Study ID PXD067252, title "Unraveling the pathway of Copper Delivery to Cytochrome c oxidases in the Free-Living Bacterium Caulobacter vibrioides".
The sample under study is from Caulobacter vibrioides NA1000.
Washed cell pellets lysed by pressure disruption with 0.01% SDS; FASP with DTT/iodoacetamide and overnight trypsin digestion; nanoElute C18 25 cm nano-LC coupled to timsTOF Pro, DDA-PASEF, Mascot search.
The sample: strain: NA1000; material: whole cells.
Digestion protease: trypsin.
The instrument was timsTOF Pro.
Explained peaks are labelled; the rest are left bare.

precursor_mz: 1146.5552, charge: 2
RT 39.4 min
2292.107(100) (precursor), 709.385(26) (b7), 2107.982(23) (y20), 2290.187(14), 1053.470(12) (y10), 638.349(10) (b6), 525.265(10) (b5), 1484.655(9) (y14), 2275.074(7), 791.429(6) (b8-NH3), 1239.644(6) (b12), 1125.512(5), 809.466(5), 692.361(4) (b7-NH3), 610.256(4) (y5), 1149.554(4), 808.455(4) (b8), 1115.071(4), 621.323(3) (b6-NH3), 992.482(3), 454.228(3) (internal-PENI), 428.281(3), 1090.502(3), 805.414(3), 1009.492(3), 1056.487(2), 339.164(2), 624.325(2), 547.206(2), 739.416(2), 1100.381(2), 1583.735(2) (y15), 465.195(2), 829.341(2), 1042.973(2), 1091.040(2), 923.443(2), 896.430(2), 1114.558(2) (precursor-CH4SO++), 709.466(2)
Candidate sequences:
1. LAPENIAVSC[Carbamidomethyl]IAPGAFASDM[Oxidation]NK | probable
Calculated monoisotopic mass: 2291.0926 Da
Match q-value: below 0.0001